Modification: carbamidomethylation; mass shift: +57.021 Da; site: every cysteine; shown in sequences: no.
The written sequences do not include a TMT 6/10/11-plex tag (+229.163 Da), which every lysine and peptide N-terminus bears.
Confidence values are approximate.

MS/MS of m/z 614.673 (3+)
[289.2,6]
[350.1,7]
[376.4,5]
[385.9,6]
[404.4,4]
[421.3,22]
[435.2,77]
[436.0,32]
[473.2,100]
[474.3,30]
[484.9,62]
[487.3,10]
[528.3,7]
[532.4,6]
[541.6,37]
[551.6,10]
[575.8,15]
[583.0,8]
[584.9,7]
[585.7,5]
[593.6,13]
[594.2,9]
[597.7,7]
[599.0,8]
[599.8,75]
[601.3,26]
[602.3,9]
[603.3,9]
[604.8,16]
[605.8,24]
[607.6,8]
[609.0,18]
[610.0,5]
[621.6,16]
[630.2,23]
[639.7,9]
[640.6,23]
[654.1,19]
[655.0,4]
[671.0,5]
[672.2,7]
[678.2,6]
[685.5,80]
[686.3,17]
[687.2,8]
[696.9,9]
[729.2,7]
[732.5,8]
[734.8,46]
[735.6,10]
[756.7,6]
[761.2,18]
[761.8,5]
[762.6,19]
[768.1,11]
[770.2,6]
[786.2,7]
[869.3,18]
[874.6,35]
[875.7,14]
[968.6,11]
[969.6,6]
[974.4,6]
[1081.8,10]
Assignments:
376.4 → y1 +K
473.2 → y2 +P
761.2 → y4 +CQ
874.6 → y5 +L
487.3 → y6(2+) +V
869.3 → b5
435.2 → b5(2+)
968.6 → b6 +V
484.9 → b6(2+)
541.6 → b7(2+) +L
685.5 → b9(2+) +CQ
532.4 → b7-H2O(2+)
601.3 → y3 or b3
621.6 → y8(2+) or b8(2+)
474.3 → y2 isotope
875.7 → y5 isotope
969.6 → b6 isotope
Candidate: LEEMHVLCQPK 0.99
Modified residues: only the fixed ones
Calculated mass: 1840.9945 Da
Share of listed intensity explained: 48%
Protein: EGF domain-specific O-linked N-acetylglucosamine transferase (EOGT, Q5NDL2)
Position in protein: 128-138
Species: Homo sapiens
Observed mass: 1840.997 Da
Stretches of unproven order: L1-H5, C8-Q9

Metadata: Sample origin: Homo sapiens. Lysates reduced (TCEP), alkylated (iodoacetamide), SP3 on-bead Lys-C/trypsin digestion, TMT labelling, pooling, high-pH reversed-phase fractionation into 24 fractions; LC-MS/MS with FAIMS on Orbitrap Fusion. Conditions of this sample: material: cell line lysate. enzyme=trypsin. Peptides were fragmented with CID and the spectra were recorded on Orbitrap Fusion. Fragments were measured at unit resolution, so match them within 0.5 m/z.